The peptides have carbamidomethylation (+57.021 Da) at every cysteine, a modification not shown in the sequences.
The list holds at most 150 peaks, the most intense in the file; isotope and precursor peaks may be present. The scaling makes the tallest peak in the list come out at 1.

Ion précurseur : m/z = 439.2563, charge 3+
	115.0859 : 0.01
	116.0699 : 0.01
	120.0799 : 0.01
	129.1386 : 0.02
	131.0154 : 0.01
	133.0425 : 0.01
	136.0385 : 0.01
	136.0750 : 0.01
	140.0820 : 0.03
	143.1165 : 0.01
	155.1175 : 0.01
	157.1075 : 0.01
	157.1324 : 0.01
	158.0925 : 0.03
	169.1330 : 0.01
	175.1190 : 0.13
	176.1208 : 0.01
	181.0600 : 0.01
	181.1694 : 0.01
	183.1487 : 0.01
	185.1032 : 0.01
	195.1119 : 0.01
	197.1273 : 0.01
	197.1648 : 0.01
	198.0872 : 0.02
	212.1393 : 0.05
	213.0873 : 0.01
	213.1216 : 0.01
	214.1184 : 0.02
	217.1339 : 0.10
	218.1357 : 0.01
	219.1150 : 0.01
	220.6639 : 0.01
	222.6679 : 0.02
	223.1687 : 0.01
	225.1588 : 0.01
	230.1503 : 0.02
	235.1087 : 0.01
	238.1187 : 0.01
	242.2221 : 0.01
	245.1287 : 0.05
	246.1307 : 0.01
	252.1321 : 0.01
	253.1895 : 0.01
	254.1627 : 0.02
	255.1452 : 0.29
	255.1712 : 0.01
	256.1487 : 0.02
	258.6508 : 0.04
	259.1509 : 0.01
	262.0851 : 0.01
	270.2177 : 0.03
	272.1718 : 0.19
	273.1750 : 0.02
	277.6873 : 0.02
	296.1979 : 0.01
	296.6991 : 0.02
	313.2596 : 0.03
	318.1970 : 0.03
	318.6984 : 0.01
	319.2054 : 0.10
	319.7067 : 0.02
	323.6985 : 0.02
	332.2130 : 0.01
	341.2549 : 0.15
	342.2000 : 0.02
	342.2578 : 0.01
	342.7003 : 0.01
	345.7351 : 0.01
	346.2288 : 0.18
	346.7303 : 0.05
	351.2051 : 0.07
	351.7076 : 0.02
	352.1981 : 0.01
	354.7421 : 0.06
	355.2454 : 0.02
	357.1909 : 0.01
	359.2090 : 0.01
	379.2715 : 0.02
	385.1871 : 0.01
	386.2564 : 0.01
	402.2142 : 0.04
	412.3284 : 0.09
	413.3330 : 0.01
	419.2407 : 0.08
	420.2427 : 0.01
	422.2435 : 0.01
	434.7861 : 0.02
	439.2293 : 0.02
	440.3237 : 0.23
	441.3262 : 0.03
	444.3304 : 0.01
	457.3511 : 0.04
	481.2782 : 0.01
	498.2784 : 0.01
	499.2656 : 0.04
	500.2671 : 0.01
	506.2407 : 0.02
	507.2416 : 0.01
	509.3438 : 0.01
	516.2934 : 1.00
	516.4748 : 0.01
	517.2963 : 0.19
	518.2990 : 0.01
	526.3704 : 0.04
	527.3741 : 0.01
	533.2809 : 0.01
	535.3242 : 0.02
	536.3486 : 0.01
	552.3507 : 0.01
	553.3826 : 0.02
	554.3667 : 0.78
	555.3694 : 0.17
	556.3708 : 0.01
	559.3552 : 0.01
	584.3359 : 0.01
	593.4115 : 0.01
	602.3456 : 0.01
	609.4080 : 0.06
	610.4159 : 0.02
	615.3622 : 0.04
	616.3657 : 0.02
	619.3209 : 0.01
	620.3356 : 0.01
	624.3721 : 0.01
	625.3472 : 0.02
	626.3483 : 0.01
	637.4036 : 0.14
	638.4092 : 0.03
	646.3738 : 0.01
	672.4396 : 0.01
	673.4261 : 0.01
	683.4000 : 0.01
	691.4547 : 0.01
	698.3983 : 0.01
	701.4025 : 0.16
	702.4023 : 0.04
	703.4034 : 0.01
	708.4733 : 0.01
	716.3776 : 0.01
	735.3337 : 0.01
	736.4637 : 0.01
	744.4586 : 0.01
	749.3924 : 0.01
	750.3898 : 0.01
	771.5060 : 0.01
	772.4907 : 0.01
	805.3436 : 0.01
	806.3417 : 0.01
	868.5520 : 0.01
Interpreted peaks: 175.1190 is y1 +R; 272.1718 is y2 +P; 419.2407 is y3 +F; 516.2934 is y4 +P; 258.6508 is y4^2; 615.3622 is y5 +V; 270.2177 is b2 +K[Dimethyl]L; 341.2549 is b3 +A; 220.6639 is b4^2 +V; 554.3667 is b5 +N; 277.6873 is b5^2; 701.4025 is b6 +M[Oxidation]; 351.2051 is b6^2; 157.1075 is y1-18; 158.0925 is y1-17; 254.1627 is y2-18; 255.1452 is y2-17; 402.2142 is y3-17; 499.2656 is y4-17; 698.3983 is y6-64; 253.1895 is b2-17; 637.4036 is b6-64; 342.2000 is b6-18^2; 129.1386 is a1; 242.2221 is a2; 313.2596 is a3; 526.3704 is a5; 169.1330 is VP-28 internal; 197.1273 is VP internal; 214.1184 is VN internal; 217.1339 is PF-28 internal; 245.1287 is PF internal; 262.0851 is NM[Oxidation] internal; 120.0799 is Imm-F; 176.1208 is y1 M+1; 218.1357 is PF-28 internal M+1; 246.1307 is PF internal M+1; 256.1487 is y2-17 M+1; 259.1509 is y4^2 M+1; 273.1750 is y2 M+1; 342.2578 is b3 M+1; 342.7003 is b6-18^2 M+1; 351.7076 is b6^2 M+1; 420.2427 is y3 M+1; 500.2671 is y4-17 M+1; 517.2963 is y4 M+1; 518.2990 is y4 M+2; 527.3741 is a5 M+1; 555.3694 is b5 M+1; 556.3708 is b5 M+2; 616.3657 is y5 M+1; 638.4092 is b6-64 M+1; 702.4023 is b6 M+1; 703.4034 is b6 M+2
Peptide matches:
* K[Dimethyl]LAVNM[Oxidation]VPFPR, more likely than not, 65%
* [Dimethyl]-KLAVNM[Oxidation]VPFPR, less likely, 25%
The fragments leave the site open.

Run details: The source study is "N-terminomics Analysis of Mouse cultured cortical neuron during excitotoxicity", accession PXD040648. The sample was prepared from Mus musculus. Sample details: strain: C57BL/6; material: primary cortical neurons (embryonic, 7 days in vitro); medium: neurobasal medium with B27; extract: N-terminal peptide enrichment (TAILS); fraction: fraction 1. Proteolysis was carried out with trypsin. MS instrument: LTQ Orbitrap | fragmentation: HCD.